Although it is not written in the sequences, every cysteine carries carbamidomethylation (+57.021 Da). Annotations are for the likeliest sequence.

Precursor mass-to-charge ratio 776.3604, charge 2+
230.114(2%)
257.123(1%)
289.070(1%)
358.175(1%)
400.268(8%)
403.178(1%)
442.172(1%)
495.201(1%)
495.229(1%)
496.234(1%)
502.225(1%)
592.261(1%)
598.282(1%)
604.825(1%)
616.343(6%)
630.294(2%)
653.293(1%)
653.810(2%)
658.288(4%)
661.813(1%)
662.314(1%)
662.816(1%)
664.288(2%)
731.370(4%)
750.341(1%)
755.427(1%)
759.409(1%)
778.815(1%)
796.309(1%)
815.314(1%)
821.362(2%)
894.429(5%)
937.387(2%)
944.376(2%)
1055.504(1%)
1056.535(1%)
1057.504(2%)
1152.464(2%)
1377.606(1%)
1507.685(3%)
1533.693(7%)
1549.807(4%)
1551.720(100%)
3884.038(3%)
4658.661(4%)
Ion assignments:
400.268	y3
616.343	y5
731.370	y6
894.429	y7
1057.504	y8
661.813	y10 2+
230.114	b2
358.175	b3
495.229	b4
658.288	b5
821.362	b6
1152.464	b9
1377.606	b11
653.293	y10-NH3 2+
1551.720	precursor
662.314	y10 2+ isotope
662.816	y10 2+ 2nd isotope
Assignment: TQQHYYDTDPKR
Certainty: 0.99
Formula: C67H98N20O23; Monoisotopic mass: 1550.7114 Da; Mass error: -3.3 ppm; Share of listed intensity explained: 74%; Cleavages seen: 8 of 11; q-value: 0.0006; Residues the ladder does not order: T1-Q2, T8-D9, P10-K11

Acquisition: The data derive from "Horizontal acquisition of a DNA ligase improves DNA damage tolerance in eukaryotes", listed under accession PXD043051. The biological source of the sample is Adineta vaga. Recorded for this sample: material: whole animal soluble protein extract. Cleaved with trypsin. Analysis was carried out on timsTOF Pro.